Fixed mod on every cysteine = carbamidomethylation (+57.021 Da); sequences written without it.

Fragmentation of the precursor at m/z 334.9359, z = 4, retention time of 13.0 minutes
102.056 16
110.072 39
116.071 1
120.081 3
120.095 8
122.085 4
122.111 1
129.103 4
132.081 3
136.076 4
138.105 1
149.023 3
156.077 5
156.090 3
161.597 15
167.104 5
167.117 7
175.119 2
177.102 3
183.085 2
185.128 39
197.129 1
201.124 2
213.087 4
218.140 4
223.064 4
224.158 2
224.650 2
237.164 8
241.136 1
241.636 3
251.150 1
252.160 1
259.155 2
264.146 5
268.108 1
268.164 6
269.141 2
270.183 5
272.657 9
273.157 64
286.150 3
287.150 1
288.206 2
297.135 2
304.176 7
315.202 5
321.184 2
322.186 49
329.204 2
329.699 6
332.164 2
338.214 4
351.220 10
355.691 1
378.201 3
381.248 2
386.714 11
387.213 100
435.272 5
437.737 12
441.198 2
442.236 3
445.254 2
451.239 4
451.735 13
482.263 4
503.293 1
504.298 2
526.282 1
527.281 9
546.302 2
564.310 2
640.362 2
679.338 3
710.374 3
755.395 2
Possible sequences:
1) R[Label:13C(6)15N(4)]R[Label:13C(6)15N(4)]PDLDEIHR[Label:13C(6)15N(4)] | 99%
Calculated monoisotopic mass: 1335.7150 Da
Mass error: -0.4 ppm
Bonds covered: 7 of 9
From protein: Zinc finger protein 593 (ZNF593, O00488)
Organism: Homo sapiens
Residues whose order the peaks leave open: P3-D4
Peaks accounted for: immonium E 102.056; immonium H 110.072; y2(2+) 161.597; b2(2+) 167.117; y1 185.128; internal PD 213.087; y3(2+) 218.140; internal IH 251.150; b4(2+) 273.157; y2-18 304.176; b5-17(2+) 321.184; y2 322.186; b5(2+) 329.699; b6(2+) 387.213; y3 435.272; internal PDLD 441.198; b7(2+) 451.735; y4-18 546.302; y4 564.310; y5 679.338

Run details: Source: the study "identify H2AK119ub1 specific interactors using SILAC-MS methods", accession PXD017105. Organism(s): Homo sapiens. Enzyme used for proteolysis: trypsin. Precursors were fragmented using HCD; instrument: Q Exactive.